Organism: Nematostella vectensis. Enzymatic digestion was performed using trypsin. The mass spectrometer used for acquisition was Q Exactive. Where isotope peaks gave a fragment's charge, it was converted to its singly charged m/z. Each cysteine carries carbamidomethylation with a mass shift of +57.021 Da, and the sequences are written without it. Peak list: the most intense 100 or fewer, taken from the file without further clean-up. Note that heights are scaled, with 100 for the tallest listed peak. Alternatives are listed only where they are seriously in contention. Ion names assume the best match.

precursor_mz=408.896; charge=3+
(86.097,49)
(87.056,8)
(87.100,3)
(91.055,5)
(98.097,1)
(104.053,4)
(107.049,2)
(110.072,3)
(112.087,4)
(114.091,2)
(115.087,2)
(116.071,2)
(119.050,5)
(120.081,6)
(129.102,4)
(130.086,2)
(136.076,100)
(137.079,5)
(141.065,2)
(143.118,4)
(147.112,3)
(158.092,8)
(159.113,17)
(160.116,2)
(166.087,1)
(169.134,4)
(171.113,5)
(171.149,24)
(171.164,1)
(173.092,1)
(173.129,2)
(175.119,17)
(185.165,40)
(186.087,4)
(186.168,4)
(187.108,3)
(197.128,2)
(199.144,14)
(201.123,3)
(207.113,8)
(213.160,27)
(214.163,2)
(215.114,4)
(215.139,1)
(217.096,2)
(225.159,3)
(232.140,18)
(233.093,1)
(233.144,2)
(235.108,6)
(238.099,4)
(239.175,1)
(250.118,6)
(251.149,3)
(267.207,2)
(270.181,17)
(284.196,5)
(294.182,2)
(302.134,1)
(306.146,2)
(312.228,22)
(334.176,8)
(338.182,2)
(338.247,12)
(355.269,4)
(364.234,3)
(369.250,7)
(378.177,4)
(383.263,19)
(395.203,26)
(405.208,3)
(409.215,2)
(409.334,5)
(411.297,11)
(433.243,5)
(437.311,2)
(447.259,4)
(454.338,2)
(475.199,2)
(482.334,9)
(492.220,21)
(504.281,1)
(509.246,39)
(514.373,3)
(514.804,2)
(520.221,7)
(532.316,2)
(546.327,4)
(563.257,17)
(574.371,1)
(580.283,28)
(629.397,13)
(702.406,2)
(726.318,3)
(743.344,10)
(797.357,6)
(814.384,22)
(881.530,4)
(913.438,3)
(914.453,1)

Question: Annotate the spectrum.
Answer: 175.119 y1 +R | 232.140 y2 +G | 395.203 y3 +Y | 509.246 y4 +N | 580.283 y5 +A | 743.344 y6 +Y | 814.384 y7 +A | 213.160 b2 +VI | 312.228 b3 +V | 411.297 b4 +V | 482.334 b5 +A | 158.092 y1-NH3 | 215.114 y2-NH3 | 378.177 y3-NH3 | 492.220 y4-NH3 | 563.257 y5-NH3 | 726.318 y6-NH3 | 797.357 y7-NH3 | 185.165 a2 | 454.338 a5 | 143.118 int. VA-CO | 171.113 int. VA | 171.149 int. VV-CO | 186.087 int. AN | 199.144 int. VV | 207.113 int. AY-CO | 235.108 int. AY | 270.181 int. VVA | 306.146 int. AYA | 334.176 int. VAY | 383.263 int. IVVA | 433.243 int. VVAY | 86.097 immonium L/I | 87.056 immonium N | 112.087 immonium R-NH3 | 136.076 immonium Y | 87.100 immonium L/I 13C | 137.079 immonium Y 13C | 186.168 a2 13C | 214.163 b2 13C | 233.144 y2 13C

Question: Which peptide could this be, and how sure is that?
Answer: VIVVAYANYGR
Confidence: firm, 99%

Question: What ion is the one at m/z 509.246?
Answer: The peak at m/z 509.246 comes from y4, that is, the last 4 residues (NYGR), charge 1+.

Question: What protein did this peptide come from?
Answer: SUEL-type lectin domain-containing protein (NEMVEDRAFT_v1g142158, A7T1R6), residues 35 to 45 (not unique: other genes encoding it, 13).